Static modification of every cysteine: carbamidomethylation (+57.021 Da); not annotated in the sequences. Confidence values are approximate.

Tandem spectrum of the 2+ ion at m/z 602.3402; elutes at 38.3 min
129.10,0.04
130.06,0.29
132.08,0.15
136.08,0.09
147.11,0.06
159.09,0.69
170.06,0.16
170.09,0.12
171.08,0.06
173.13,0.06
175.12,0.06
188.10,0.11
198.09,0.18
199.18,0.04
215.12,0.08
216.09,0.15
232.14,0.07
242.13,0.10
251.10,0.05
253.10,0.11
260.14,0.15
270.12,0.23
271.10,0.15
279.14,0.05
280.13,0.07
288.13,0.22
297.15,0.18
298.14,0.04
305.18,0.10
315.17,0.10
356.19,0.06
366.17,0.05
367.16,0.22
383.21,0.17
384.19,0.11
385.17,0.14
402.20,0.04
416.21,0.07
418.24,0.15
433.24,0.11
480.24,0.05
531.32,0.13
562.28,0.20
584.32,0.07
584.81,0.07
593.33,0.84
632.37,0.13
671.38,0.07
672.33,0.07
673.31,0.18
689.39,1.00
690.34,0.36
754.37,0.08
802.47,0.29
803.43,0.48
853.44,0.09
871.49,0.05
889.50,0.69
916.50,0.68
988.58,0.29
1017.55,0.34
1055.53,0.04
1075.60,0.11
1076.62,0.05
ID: QSVSLGTLSVGR (99%)
Chemical formula: C50H90N16O18; Calculated monoisotopic mass: 1202.6619 Da; Precursor error: +3.3 ppm; Explained intensity: 44%; Protein match: Acyl-coenzyme A oxidase acox-3 (acox-3, Q20992); Taxon: Caenorhabditis elegans; Neutral mass: 1202.666 Da; Order not shown by the fragments: S9-V10
Matched peaks:
ion	m/z
y7	689.39
parent-H2O²⁺	593.33
y9	889.50
y10	988.58
y8	802.47
b2-H2O	198.09
b3-H2O	297.15
b2	216.09
y4	418.24
b4-NH3	385.17
y6	632.37
y5	531.32
b4-H2O	384.19
a2	188.10
y11	1075.60
b3	315.17
y2-NH3	215.12
y2	232.14
y7-H2O	671.38
y1	175.12
y9-H2O	871.49
b3-NH3	298.14
b4	402.20

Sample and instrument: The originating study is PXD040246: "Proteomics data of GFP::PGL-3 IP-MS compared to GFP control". Sample organism: Caenorhabditis elegans. Embryo extracts incubated with GFP-Trap beads, washed, boiled in SDS buffer, SDS-PAGE and in-gel digestion; nanoLC (C18, 73-min gradient) on Orbitrap Exploris 480 with FAIMS Pro (CV -45/-65), DDA, label-free quantification. Recorded for this sample: material: embryos; treatment: heat stress (26 °C); extract: GFP-Trap immunoprecipitation. Proteins were cut into peptides with trypsin. Instrument and fragmentation method: Orbitrap Exploris 480, HCD.